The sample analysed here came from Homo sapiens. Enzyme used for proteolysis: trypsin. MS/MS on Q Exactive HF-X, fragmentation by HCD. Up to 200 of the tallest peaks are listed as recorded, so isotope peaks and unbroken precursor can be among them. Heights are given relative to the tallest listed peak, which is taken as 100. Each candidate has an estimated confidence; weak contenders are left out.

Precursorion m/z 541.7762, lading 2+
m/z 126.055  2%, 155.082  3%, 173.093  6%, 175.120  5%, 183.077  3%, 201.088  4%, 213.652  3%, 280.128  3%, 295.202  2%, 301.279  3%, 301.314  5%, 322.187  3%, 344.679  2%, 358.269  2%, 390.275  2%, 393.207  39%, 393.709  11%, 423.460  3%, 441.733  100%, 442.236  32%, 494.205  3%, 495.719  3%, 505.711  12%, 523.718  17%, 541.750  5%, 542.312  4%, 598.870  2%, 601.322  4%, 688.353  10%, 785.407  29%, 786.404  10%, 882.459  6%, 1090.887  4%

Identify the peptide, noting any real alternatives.
EAPPSAAHFR (secure)

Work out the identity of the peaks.
| m/z | ion |
|---|---|
| 173.09 | a2 |
| 175.12 | y1 |
| 183.08 | b2-H2O |
| 201.09 | b2 |
| 280.13 | b3-H2O |
| 322.19 | y2 |
| 344.68 | y6^2 |
| 393.21 | y7^2 |
| 393.71 | y7^2+i |
| 441.73 | y8^2 |
| 442.24 | y8^2+i |
| 601.32 | y5 |
| 688.35 | y6 |
| 785.41 | y7 |
| 786.40 | y7+i |
| 882.46 | y8 |

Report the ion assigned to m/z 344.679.
The identity of the m/z 344.679 peak is y6^2: the last 6 residues (SAAHFR), charge 2+.

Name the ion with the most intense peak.
Identity of m/z 441.733: y8^2 - the last 8 residues (PPSAAHFR), charge 2+.